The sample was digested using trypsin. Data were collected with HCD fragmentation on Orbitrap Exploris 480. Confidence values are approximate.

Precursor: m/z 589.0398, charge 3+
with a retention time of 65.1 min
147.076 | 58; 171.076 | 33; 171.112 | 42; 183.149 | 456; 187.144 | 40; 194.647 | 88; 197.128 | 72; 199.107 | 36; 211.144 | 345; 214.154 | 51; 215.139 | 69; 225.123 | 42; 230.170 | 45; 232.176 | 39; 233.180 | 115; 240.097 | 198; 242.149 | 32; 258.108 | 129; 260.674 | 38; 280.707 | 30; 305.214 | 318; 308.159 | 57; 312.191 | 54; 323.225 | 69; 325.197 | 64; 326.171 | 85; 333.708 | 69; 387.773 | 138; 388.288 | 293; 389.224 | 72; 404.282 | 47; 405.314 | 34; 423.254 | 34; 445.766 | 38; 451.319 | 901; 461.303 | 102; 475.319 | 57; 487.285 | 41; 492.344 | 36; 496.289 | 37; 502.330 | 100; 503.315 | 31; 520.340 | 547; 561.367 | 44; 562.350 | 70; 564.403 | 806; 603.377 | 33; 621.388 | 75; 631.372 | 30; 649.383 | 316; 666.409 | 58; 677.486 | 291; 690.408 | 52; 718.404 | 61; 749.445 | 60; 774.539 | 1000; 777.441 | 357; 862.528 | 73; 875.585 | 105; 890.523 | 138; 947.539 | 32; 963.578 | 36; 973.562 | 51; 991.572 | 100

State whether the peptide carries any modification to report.
Yes, the peptide is modified: a TMTpro tag on K2 and a TMTpro tag on K10.

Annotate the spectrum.
451.319,y1
564.403,y2
677.486,y3
774.539,y4
387.773,y4^2
875.585,y5
520.340,b2
260.674,b2^2
649.383,b3
325.197,b3^2
777.441,b4
389.224,b4^2
890.523,b5
445.766,b5^2
991.572,b6
496.289,b6^2
502.330,b2-H2O
503.315,b2-NH3
631.372,b3-H2O
973.562,b6-H2O
487.285,b6-H2O^2
492.344,a2
621.388,a3
749.445,a4
862.528,a5
963.578,a6
171.112,int TP-CO
183.149,int PL-CO
187.144,int LT-CO
197.128,int LT-H2O
199.107,int TP
211.144,int PL
214.154,int QL-CO
215.139,int LT
240.097,int EQ-H2O
242.149,int QL
258.108,int EQ
312.191,int LTP
562.350,int K(+304.21)E
690.408,int K(+304.21)EQ
305.214,intact tag

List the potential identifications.
1. SK(+304.21)EQLTPLIK(+304.21) 99%

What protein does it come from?
Apolipoprotein A-II (APOA2, P02652), residues 68 to 77.

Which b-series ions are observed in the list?
b2, b3, b4, b5 and b6.

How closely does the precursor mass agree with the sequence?
Expected m/z 589.0408; deviation -1.7 ppm.

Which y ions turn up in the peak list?
y1, y2, y3, y4 and y5.